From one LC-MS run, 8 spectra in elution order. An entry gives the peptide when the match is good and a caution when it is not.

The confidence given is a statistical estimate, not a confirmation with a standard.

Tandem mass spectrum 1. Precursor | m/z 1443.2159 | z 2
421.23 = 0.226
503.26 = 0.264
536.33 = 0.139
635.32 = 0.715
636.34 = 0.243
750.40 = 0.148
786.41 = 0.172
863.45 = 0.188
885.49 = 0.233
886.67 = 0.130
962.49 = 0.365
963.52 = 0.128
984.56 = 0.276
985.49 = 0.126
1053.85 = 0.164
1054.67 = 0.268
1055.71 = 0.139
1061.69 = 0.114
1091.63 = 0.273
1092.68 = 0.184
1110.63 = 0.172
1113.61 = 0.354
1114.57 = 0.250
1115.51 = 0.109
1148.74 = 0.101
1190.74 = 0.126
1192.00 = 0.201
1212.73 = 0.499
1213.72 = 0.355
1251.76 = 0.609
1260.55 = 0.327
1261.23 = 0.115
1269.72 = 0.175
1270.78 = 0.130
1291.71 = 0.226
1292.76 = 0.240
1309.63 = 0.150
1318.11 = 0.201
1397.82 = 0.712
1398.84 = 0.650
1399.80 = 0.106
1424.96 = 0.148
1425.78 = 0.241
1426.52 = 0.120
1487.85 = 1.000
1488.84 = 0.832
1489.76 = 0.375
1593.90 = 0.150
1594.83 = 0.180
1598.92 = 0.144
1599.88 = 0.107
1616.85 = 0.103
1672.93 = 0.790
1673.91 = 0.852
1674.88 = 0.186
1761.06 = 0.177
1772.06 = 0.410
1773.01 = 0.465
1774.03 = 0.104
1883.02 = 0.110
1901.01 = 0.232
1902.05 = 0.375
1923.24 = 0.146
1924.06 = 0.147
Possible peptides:
* HIDHPGEVVEVGQPVTVEVLDVDMDR as its M+1 isotope (likely)
* HIDHPGEVVEVGQ[+0.9840]PVTVEVLDVDMDR (long shot)
The extra dalton could be deamidation or an isotope peak.
Source protein: Small ribosomal subunit protein bS1 (rpsA, U1GH13)
Residues: 262-287
Peaks accounted for under the best match: y3 at 421.23 | b4 at 503.26 | y4 at 536.33 | y5 at 635.32 | y5 13C at 636.34 | y6 at 750.40 | b7 at 786.41 | y7 at 863.45 | b8 at 885.49 | y8 at 962.49 | y8 13C at 963.52 | b9 at 984.56 | b9 13C at 985.49 | y9 at 1091.63 | y9 13C at 1092.68 | b10 at 1113.61 | b10 13C at 1114.57 | y10 at 1190.74 | y22^2 at 1192.00 | b11 at 1212.73 | b11 13C at 1213.72 | b12-18 at 1251.76 | y23^2 at 1260.55 | b12 at 1269.72 | b12 13C at 1270.78 | y11 at 1291.71 | b13 at 1397.82 | b13 13C at 1398.84 | y13 at 1487.85 | y13 13C at 1488.84 | b15 at 1593.90 | b15 13C at 1594.83 | y14-17 at 1598.92 | y14-17 13C at 1599.88 | y15 at 1672.93 | y15 13C at 1673.91 | y16 at 1772.06 | y16 13C at 1773.01 | y17-18 at 1883.02 | y17 at 1901.01

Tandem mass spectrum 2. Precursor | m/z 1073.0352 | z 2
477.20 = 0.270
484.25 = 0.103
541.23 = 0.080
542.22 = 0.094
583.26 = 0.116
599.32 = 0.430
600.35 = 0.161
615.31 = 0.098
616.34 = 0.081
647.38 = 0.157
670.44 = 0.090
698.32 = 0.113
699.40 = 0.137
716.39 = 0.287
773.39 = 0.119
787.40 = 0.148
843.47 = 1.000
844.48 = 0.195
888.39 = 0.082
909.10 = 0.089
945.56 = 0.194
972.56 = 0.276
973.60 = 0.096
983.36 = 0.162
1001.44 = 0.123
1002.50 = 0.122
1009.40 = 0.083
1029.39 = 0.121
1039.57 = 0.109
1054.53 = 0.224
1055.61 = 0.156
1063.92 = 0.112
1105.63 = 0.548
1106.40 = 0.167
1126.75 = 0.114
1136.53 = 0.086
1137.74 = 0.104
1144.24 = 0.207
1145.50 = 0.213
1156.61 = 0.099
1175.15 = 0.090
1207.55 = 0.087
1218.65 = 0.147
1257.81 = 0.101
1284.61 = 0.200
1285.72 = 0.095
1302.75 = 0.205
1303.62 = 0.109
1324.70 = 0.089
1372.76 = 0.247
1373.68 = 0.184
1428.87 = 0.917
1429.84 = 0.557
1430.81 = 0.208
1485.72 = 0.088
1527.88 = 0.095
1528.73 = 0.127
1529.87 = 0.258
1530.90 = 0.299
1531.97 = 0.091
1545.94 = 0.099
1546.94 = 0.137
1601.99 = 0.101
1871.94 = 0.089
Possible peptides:
* IIEAGMTPIIC[+57.0215]C[+57.0215]GEPLDVR as its M+1 isotope (very likely)
Chemical formula: C91H154N24O29S3
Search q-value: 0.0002
Source protein: Triosephosphate isomerase (tpiA, U1GGV1)
Residues: 123-141
Peaks accounted for: b5 at 484.25 | y5 at 599.32 | y5 13C at 600.35 | b6 at 615.31 | b7-18 at 698.32 | b7 at 716.39 | y8 at 945.56 | b10 at 1039.57 | precursor-18^2 at 1063.92 | y9 at 1105.63 | y10 at 1218.65 | y12 at 1428.87 | y12 13C at 1429.84 | b14-18 at 1527.88 | y13 at 1529.87 | y13 13C at 1530.90 | b14 at 1545.94

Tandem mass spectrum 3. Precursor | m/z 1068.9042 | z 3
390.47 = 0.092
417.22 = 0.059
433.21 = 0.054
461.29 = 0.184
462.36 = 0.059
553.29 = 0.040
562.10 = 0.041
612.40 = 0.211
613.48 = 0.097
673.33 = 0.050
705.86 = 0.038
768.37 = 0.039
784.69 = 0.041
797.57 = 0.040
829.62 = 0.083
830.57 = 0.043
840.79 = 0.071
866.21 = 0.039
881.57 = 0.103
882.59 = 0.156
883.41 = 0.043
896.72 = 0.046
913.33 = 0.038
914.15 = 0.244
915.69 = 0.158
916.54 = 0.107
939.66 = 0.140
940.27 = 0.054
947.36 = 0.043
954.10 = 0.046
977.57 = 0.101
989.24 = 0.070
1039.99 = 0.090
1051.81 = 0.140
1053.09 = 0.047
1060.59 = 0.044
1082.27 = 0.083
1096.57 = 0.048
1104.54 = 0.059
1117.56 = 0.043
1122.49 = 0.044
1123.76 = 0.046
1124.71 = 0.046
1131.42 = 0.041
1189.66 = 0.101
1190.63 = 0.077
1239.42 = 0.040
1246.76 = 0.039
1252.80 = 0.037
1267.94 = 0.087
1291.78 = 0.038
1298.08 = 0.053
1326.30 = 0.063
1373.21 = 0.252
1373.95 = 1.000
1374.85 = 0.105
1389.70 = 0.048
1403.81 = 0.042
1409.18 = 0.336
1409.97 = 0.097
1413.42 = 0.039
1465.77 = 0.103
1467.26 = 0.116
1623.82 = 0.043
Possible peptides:
* YIIAPDGVSQGQAILSGPEADIKPGN[+0.9840]NLPLR (toss-up)
* YIIAPDGVSQGQAILSGPEADIKPGNN[+0.9840]LPLR (long shot)
The fragments leave the site open.
Peaks accounted for under the best match: b3 at 390.47 | b4 at 461.29 | b4 13C at 462.36 | y10^2 at 562.10 | y5 at 612.40 | y5 13C at 613.48 | b6 at 673.33 | y7 at 784.69 | b8 at 829.62 | b8 13C at 830.57 | y8 at 881.57 | y17^2 at 896.72 | y27^3 at 915.69 | y12-17 at 1291.78 | y27^2 at 1373.21

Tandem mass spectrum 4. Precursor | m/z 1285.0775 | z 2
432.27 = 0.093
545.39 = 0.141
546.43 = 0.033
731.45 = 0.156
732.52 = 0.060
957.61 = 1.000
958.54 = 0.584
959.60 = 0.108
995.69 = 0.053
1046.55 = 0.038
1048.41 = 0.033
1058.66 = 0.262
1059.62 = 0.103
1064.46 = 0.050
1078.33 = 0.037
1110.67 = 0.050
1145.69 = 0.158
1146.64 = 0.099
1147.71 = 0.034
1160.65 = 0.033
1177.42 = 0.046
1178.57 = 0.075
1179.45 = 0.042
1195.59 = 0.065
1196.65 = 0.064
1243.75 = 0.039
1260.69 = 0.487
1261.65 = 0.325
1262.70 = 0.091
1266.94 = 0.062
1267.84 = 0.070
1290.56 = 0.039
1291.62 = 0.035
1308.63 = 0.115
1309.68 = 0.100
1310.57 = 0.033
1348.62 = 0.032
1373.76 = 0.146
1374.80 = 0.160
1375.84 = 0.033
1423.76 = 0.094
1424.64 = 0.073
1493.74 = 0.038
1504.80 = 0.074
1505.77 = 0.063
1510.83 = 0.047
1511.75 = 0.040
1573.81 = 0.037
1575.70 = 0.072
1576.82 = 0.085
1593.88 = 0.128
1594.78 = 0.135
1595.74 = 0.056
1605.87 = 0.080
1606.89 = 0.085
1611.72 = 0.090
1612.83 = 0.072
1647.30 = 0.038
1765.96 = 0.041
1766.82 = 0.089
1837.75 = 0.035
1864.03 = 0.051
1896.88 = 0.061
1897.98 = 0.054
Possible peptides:
* VVTNEEMC[+57.0215]TMIDSTPEWIEQR as its M+1 isotope (near certain)
Chemical formula: C107H170N28O39S3
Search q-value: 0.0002
Peaks accounted for: y3 at 432.27 | y4 at 545.39 | y4 13C at 546.43 | y5 at 731.45 | y5 13C at 732.52 | y7 at 957.61 | y7 13C at 958.54 | b9-18 at 1046.55 | y8 at 1058.66 | y8 13C at 1059.62 | b9 at 1064.46 | y9 at 1145.69 | y9 13C at 1146.64 | b10-17 at 1178.57 | b10-17 13C at 1179.45 | b10 at 1195.59 | y10-17 at 1243.75 | y10 at 1260.69 | y10 13C at 1261.65 | b11-18 at 1290.56 | b11 at 1308.63 | b11 13C at 1309.68 | y11 at 1373.76 | b12 at 1423.76 | b12 13C at 1424.64 | b13-17 at 1493.74 | y12 at 1504.80 | y12 13C at 1505.77 | b13 at 1510.83 | b13 13C at 1511.75 | b14-18 at 1593.88 | y13 at 1605.87 | y13 13C at 1606.89 | b14 at 1611.72 | b14 13C at 1612.83 | y14 at 1765.96 | b16 at 1837.75 | y15 at 1896.88 | y15 13C at 1897.98

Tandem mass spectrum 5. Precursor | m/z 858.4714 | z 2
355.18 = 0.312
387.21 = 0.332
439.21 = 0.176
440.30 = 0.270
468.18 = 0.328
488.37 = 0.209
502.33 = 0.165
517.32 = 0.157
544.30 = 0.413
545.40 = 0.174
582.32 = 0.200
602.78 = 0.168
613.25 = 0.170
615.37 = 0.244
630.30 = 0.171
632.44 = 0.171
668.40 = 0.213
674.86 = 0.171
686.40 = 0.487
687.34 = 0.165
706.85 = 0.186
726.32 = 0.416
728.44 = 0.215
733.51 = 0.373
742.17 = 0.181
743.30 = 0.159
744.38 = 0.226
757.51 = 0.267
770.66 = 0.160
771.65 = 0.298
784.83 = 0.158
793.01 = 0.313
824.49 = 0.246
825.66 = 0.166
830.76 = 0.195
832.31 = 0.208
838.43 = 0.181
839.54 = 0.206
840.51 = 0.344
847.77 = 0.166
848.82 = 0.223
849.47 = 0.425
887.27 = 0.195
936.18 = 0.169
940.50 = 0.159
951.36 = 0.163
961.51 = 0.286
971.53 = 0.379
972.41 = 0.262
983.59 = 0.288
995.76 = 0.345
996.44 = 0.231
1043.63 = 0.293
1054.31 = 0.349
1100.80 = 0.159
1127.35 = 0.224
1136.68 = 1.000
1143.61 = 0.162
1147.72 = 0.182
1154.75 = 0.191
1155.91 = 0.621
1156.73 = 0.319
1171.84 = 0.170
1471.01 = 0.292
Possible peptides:
* ITITDEAITAAANLAAR as its M+1 isotope (likely)
Peaks accounted for: y5 or b5 at 544.30 | y6 at 615.37 | y7-18 at 668.40 | y7 at 686.40 | y7 13C at 687.34 | b7-18 at 726.32 | b7 at 744.38 | y8 at 757.51 | b8-18 at 839.54 | precursor-18^2 at 848.82 | b9-18 at 940.50 | y10 at 971.53 | y10 13C at 972.41 | a12 at 1143.61

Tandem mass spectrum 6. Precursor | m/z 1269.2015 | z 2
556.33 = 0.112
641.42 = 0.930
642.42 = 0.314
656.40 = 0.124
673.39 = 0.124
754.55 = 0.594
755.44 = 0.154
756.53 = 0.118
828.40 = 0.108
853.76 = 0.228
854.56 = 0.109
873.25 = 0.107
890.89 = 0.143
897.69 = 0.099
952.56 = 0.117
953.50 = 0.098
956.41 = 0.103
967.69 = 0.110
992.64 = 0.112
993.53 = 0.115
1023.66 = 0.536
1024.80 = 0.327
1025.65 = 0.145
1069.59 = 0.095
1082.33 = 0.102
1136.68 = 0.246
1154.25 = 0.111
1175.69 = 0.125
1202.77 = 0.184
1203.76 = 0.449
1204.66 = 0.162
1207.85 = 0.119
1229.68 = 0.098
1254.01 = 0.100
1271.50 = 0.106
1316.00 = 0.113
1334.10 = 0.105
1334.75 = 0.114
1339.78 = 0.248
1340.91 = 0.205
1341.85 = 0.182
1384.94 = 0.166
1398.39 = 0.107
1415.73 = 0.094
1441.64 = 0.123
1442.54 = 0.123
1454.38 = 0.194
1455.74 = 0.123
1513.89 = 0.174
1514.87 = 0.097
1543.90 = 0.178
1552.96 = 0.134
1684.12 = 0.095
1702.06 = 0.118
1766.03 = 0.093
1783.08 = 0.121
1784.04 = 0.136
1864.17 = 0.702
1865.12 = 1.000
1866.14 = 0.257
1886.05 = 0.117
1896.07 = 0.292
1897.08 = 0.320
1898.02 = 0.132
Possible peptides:
* SAAVNMVPTSTGAAAAIGLVIPQLAGR as its M+1 isotope (very likely)
Chemical formula: C110H190N32O34S
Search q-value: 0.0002
Source protein: Glyceraldehyde-3-phosphate dehydrogenase (H641_02147, U1FE67)
Residues: 197-223
Peaks accounted for: b6-18 at 556.33 | y6 at 641.42 | y6 13C at 642.42 | b7-17 at 656.40 | b7 at 673.39 | y7 at 754.55 | y7 13C at 755.44 | y10 at 1023.66 | y10 13C at 1024.80 | y11 at 1136.68 | y24^2 at 1154.25 | y12 at 1207.85 | b17 at 1513.89 | b17 13C at 1514.87 | b20-17 at 1766.03 | b20 at 1783.08 | b20 13C at 1784.04 | y20 at 1864.17 | y20 13C at 1865.12 | b21 at 1896.07 | b21 13C at 1897.08

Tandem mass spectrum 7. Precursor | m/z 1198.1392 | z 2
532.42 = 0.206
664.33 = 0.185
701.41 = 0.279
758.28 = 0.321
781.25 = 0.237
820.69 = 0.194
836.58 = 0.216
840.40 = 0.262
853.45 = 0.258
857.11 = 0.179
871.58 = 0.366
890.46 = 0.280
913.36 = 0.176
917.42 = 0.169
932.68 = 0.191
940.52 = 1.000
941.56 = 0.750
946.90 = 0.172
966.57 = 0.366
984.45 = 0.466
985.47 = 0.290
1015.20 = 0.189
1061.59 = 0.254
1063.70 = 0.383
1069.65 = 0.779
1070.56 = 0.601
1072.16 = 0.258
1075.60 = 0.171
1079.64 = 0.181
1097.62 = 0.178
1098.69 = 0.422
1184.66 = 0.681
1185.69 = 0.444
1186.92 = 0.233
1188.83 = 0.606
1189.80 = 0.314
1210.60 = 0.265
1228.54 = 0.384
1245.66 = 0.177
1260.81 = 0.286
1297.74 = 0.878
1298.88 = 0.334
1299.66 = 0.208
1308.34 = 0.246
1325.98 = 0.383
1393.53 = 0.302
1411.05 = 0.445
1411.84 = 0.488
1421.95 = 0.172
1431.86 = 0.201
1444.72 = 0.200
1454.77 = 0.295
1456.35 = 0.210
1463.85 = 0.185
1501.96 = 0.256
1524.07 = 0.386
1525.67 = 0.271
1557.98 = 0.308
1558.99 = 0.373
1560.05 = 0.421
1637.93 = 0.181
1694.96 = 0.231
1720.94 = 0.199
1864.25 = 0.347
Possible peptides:
* ALMTDPELLLLDEPAAGLDLAGR as its M+1 isotope (very likely)
Chemical formula: C105H176N26O35S
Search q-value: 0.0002
Peaks accounted for: b5 at 532.42 | y7 at 701.41 | b7 at 758.28 | b8-18 at 853.45 | b8 at 871.58 | y10 at 940.52 | y10 13C at 941.56 | b9-18 at 966.57 | b9 at 984.45 | b9 13C at 985.47 | y11 at 1069.65 | y11 13C at 1070.56 | b10-18 at 1079.64 | b10 at 1097.62 | y12 at 1184.66 | y12 13C at 1185.69 | precursor-18^2 at 1188.83 | b11 at 1210.60 | y13 at 1297.74 | y13 13C at 1298.88 | b12 at 1325.98 | y14 at 1411.05 | b13 at 1454.77 | y15 at 1524.07 | b18 at 1864.25

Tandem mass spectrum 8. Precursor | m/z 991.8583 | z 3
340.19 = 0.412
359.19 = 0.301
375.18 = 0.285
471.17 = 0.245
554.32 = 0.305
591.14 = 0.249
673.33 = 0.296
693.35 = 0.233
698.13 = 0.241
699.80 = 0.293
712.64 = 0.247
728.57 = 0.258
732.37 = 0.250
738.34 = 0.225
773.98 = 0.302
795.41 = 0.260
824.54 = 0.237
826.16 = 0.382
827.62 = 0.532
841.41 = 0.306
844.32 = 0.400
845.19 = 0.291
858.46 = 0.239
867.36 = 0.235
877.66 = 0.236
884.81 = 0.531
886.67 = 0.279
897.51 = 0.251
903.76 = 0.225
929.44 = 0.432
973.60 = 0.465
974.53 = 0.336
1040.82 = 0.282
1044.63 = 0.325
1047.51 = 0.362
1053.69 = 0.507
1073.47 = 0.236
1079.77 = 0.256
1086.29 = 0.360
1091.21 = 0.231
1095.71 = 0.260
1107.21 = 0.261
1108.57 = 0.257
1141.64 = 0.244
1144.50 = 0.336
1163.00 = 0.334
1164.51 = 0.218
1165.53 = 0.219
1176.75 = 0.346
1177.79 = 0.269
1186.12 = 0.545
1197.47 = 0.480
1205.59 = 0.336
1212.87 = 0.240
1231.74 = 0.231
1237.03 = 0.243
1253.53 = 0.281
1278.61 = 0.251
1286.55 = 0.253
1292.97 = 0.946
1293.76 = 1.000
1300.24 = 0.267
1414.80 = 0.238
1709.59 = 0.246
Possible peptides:
* FVQIDPQVIHDQIEASVGVHSQIDAVK as its M+1 isotope (likely)
* FVQIDPQVIHDQ[+0.9840]IEASVGVHSQIDAVK (long shot)
The extra dalton could be deamidation or an isotope peak.
Source protein: pyridoxal kinase (H641_06870, U1FAH6)
Residues: 53-79
Peaks accounted for under the best match: b3 at 375.18 | y6 at 673.33 | y16^2 at 841.41 | b15-18^2 at 858.46 | y8 at 897.51 | b9 at 1040.82 | y10 at 1053.69 | y20^2 at 1073.47 | b20^2 at 1107.21 | b21-18^2 at 1141.64 | y22^2 at 1186.12 | b11 at 1292.97

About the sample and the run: Sample organism: Cutibacterium granulosum DSM 20700. Digestion: trypsin. These are CID spectra acquired on Orbitrap Fusion Lumos. Fragments were measured at unit resolution, so match them within 0.5 m/z.